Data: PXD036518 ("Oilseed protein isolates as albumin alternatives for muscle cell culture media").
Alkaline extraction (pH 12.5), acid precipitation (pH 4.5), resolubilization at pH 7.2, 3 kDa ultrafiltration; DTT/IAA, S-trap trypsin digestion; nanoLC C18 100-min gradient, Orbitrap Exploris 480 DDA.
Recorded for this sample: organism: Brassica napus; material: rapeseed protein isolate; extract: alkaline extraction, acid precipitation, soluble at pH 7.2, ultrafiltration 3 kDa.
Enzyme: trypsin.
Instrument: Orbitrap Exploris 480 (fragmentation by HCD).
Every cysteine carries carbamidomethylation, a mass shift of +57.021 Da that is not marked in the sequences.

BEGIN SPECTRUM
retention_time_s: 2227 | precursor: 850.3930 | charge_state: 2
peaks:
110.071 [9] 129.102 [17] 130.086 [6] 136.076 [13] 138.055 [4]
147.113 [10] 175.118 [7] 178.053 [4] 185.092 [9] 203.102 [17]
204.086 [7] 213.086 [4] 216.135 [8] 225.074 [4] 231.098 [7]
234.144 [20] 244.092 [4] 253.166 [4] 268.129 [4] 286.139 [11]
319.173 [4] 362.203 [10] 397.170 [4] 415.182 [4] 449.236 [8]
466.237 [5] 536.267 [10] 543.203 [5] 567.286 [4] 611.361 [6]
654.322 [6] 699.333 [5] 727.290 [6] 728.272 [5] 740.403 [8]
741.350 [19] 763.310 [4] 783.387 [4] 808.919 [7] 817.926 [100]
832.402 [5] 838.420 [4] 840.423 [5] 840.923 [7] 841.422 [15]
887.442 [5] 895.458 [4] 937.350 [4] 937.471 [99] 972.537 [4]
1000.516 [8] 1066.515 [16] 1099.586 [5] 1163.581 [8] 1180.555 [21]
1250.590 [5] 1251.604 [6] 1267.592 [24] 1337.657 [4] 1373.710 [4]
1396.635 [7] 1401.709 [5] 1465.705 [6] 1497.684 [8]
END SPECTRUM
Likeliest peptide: TTTESNEPVSSTFGSR
Match confidence: near certain, 99%
Could also be: none
Formula: C69H110N20O30 | Mass error: +1.0 ppm | Explained intensity: 42% | Backbone bonds with an ion: 13 of 15 | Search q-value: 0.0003 | Protein: Glutamate decarboxylase (DARMORV10_A06P23070.1, A0A816SPT0) | Position in protein: 6-21 | Taxon: Brassica napus | Measured neutral mass: 1698.771 Da
Annotation: y1 = 175.118, y3 = 319.173, y4 = 466.237, y5 = 567.286, y6 = 654.322, y7 = 741.350, y8 = 840.423, y9 = 937.471, y10 = 1066.515, y11 = 1180.555, y12 = 1267.592, y13 = 1396.635, y14 = 1497.684, b2 = 203.102, b7 = 763.310, b2-H2O = 185.092, b3-H2O = 286.139, b4-H2O = 415.182, TE-H2O internal = 213.086, TE internal = 231.098, NE internal = 244.092